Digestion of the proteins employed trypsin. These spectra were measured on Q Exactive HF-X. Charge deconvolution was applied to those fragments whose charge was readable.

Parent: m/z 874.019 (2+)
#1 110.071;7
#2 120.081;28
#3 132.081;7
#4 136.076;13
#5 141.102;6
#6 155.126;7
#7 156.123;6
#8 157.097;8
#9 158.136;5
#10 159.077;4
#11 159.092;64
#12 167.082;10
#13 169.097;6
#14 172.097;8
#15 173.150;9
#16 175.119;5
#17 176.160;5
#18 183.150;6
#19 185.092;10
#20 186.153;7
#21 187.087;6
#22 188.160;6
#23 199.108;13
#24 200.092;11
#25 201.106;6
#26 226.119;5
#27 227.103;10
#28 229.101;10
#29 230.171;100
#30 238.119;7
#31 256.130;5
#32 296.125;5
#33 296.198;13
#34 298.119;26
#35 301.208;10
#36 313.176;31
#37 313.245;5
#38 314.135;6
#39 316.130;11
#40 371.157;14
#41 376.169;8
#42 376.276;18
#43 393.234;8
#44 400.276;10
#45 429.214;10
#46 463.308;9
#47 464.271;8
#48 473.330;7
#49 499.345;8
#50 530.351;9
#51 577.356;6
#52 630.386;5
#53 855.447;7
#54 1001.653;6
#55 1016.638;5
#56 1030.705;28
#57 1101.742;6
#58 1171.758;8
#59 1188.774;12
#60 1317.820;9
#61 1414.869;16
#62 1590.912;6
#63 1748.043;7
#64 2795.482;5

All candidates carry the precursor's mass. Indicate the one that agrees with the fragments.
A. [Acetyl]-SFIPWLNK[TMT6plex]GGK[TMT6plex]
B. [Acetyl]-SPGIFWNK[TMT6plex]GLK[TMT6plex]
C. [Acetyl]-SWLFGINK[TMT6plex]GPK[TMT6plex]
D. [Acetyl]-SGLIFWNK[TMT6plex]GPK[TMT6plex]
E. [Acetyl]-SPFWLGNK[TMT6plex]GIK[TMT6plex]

C
Matches among the b and y ions: 1 for A, 2 for B, 7 for C, 4 for D and 2 for E.

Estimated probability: 99%
Fragment assignments: 230.171 tag ion | 159.092 imm. W | 120.081 imm. F | 298.119 b2-H2O | 376.276 y1 | 316.130 b2 | 429.214 b3 | 530.351 y3 | 1171.758 y7 | 473.330 y2 | 1001.653 y5